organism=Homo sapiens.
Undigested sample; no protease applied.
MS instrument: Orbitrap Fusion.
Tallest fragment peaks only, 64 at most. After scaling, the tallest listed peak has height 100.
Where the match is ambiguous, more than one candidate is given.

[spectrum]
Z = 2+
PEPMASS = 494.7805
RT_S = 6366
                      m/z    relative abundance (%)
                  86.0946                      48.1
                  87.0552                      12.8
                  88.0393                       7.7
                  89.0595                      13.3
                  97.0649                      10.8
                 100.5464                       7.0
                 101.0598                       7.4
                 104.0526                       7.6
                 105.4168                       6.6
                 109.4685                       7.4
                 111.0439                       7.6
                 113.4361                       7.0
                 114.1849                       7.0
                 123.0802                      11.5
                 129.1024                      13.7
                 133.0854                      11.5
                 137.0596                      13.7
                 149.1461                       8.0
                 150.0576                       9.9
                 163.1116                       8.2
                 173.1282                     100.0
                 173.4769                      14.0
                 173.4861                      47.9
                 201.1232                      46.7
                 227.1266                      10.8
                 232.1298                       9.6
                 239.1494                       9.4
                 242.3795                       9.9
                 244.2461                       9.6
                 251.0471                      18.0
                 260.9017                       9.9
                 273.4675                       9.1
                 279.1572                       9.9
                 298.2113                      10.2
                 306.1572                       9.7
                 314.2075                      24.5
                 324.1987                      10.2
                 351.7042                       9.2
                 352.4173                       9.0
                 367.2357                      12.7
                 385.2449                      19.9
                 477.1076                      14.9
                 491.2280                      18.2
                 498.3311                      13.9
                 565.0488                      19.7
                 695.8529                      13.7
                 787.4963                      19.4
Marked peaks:
m/z 150.0576: y1 +M
m/z 491.2280: y4 +INN
m/z 201.1232: b2 +SI
m/z 314.2075: b3 +L
m/z 385.2449: b4 +A
m/z 498.3311: b5 +I
m/z 367.2357: b4-H2O
m/z 173.1282: a2
m/z 298.2113: ILA internal
m/z 86.0946: Imm-L/I
m/z 87.0552: Imm-N
m/z 104.0526: Imm-M
Top hit: SILAIINNM
Confidence: very strong, 98%
Chemical formula: C43H77N11O13S
Theoretical neutral mass: 987.5423 Da
Precursor mass error: +4.2 ppm
Bonds covered: 5 of 8
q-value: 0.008
From protein: CCR4-NOT transcription complex subunit 8 (CNOT8, Q9UFF9)
Taxon: Homo sapiens
Residues whose order the peaks leave open: S1-I2, I6-N8